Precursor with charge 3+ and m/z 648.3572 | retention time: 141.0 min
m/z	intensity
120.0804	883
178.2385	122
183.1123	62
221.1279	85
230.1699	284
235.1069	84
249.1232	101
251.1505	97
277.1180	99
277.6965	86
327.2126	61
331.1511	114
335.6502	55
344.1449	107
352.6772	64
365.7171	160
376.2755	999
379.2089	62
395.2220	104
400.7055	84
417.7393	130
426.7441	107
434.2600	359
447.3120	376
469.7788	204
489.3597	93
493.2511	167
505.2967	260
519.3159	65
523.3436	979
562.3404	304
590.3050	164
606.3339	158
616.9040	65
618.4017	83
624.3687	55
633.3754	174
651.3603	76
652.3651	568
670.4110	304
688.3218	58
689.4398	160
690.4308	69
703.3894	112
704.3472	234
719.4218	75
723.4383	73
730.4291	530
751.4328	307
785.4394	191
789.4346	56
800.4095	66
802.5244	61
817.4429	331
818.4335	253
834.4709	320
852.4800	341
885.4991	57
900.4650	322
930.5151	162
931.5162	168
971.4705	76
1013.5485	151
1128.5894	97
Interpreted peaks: 376.28 -> y1 +K[TMT6plex] | 523.34 -> y2 +F | 670.41 -> y3 +F | 785.44 -> y4 +D | 900.47 -> y5 +D | 1013.55 -> y6 +L | 590.31 -> b5 | 704.35 -> b6 +N | 352.68 -> b6^2+ | 930.52 -> b8 +LL | 789.43 -> y11-NH3^2+ | 331.15 -> b3-H2O | 800.41 -> b7-NH3 | 400.71 -> b7-NH3^2+ | 251.15 -> int. HL | 344.14 -> int. LDD | 379.21 -> int. HLQ | 493.25 -> int. HLQN | 703.39 -> int. PHLQNL | 120.08 -> imm F | 230.17 -> tag ion | 931.52 -> b8 isotope
Leading candidate: NPHLQNLLLDDFFK[TMT6plex] [99%]
Calculated monoisotopic mass: 1942.0515 Da
Share of listed intensity explained: 46%
Backbone bonds with an ion: 8 of 13
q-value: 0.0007
Organism: Felis catus
Residues whose order the peaks leave open: N1-Q5

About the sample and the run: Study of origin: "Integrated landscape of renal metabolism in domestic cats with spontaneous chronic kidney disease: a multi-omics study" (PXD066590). Sampled organism(s): Felis catus. Sample conditions: material: kidney medulla. Digestion enzyme: trypsin. Acquisition instrument: Orbitrap Fusion Lumos.